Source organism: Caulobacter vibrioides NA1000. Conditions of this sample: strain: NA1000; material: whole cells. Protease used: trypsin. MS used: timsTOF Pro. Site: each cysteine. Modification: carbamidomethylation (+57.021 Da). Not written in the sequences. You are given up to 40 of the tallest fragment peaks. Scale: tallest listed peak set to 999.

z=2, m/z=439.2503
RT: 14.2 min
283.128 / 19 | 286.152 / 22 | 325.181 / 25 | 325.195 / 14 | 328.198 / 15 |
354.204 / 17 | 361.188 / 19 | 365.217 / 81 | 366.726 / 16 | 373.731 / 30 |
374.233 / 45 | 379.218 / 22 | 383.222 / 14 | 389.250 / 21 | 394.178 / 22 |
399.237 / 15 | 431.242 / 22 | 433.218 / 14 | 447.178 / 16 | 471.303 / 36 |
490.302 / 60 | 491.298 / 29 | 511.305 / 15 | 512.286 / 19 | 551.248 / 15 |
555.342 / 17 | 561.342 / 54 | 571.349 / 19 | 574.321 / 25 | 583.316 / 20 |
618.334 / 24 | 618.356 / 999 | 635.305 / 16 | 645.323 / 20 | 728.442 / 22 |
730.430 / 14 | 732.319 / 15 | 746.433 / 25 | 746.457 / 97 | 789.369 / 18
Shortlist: {"MKGATLTR": 0.99}
Formula: C36H68N12O11S | Precursor error: +1.1 ppm | Backbone bonds with an ion: 5 of 7 | From protein: Integration host factor subunit alpha (ihfA, B8H546) | Protein positions: 1-8 | Species: Caulobacter vibrioides | Measured neutral mass: 876.486 Da
Explained peaks: y7-NH3²⁺ (365.217), y7²⁺ (373.731), y3 (389.250), y4 (490.302), y5 (561.342), y6 (618.356), y7-H2O (728.442), y7 (746.457)